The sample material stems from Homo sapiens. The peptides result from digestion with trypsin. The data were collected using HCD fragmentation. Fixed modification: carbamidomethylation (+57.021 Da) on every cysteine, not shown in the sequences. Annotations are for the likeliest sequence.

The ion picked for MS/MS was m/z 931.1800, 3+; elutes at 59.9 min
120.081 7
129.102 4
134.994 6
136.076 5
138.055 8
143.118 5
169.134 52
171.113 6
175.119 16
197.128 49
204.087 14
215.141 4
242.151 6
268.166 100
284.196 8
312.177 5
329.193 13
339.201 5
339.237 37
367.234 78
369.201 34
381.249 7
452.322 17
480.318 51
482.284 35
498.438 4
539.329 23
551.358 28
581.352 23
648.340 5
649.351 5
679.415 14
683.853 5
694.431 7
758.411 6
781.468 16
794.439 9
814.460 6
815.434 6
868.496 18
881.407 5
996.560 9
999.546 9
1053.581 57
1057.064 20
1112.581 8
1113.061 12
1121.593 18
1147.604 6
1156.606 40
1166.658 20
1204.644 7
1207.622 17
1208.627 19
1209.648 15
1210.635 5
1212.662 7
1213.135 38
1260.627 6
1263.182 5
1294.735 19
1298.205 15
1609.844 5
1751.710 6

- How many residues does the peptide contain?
  The peptide has 27 residues.

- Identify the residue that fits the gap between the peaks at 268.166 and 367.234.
  Peak-to-peak difference 99.068; matches valine (V), residue mass 99.068.

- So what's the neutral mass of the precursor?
  Mass (neutral) 2790.518 Da, computed as (m/z − 1.00728) × 3.

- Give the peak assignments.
  175.119 [y1+ +R] | 312.177 [y2+ +H] | 369.201 [y3+ +G] | 482.284 [y4+ +L] | 581.352 [y5+ +V] | 694.431 [y6+ +L] | 781.468 [y7+ +S] | 868.496 [y8+ +S] | 996.560 [y9+ +Q] | 1053.581 [y10+ +G] | 1166.658 [y11+ +L] | 1294.735 [y12+ +Q] | 999.546 [y19++] | 1057.064 [y20++ +D] | 1156.606 [y22++ +AQ] | 1213.135 [y23++ +L] | 1298.205 [y25++ +AV] | 197.128 [b2+ +PV] | 268.166 [b3+ +A] | 367.234 [b4+ +V] | 480.318 [b5+ +L] | 551.358 [b6+ +A] | 679.415 [b7+ +Q] | 794.439 [b8+ +D] | 1112.581 [y21-NH3++] | 1147.604 [y22-H2O++] | 1204.644 [y23-NH3++] | 169.134 [a2+] | 339.237 [a4+] | 452.322 [a5+] | 143.118 [int. VA-CO] | 171.113 [int. VA] | 242.151 [int. LQ] | 284.196 [int. AVL]

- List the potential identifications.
  PVAVLAQDTSMVTALQLGQSSLVLGHR
Assignment confidence: very high, 99%
Other possibilities: none in contention